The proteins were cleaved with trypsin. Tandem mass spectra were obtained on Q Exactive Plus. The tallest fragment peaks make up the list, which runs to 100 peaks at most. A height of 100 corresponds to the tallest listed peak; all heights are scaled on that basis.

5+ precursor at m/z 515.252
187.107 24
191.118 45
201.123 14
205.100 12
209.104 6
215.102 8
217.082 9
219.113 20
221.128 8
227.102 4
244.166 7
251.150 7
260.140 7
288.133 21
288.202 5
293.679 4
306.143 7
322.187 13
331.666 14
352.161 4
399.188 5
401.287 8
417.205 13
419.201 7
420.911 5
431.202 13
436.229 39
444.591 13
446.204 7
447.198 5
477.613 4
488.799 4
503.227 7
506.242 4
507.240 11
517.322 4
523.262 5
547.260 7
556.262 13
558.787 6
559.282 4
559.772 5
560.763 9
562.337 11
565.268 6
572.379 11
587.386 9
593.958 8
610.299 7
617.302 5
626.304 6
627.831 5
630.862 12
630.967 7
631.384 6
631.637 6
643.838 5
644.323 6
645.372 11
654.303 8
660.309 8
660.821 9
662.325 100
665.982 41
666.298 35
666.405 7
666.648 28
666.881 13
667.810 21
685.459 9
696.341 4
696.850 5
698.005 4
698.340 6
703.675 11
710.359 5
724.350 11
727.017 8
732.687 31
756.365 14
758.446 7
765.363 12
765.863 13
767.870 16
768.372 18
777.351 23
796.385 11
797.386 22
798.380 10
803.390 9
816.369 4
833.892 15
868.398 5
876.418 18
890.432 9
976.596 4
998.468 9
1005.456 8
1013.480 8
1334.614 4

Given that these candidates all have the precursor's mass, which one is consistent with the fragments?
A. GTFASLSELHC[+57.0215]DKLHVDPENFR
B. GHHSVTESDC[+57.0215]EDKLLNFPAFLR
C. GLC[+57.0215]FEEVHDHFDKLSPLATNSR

Option A, GTFASLSELHC[+57.0215]DKLHVDPENFR. Series b and y, matched ions: 21 for A, 1 for B and 0 for C.

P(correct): 99%
Ion assignments: {"662.325": "y5", "665.982": "y16+++", "436.229": "y3", "732.687": "y18+++", "777.351": "y6", "288.133": "b3-H2O", "876.418": "y7", "833.892": "y13++", "756.365": "y19+++", "331.666": "y5++", "322.187": "y2", "765.863": "y12++ iso1", "556.262": "y13+++", "765.363": "y12++", "703.675": "y17+++", "507.240": "y8++", "998.468": "y16++", "890.432": "y14++", "593.958": "y14+++", "1013.480": "y8", "419.201": "y3-NH3", "547.260": "y4-H2O", "446.204": "b5-H2O", "306.143": "b3", "565.268": "y4", "627.831": "y10++", "352.161": "internal HVD", "559.282": "b6-H2O"}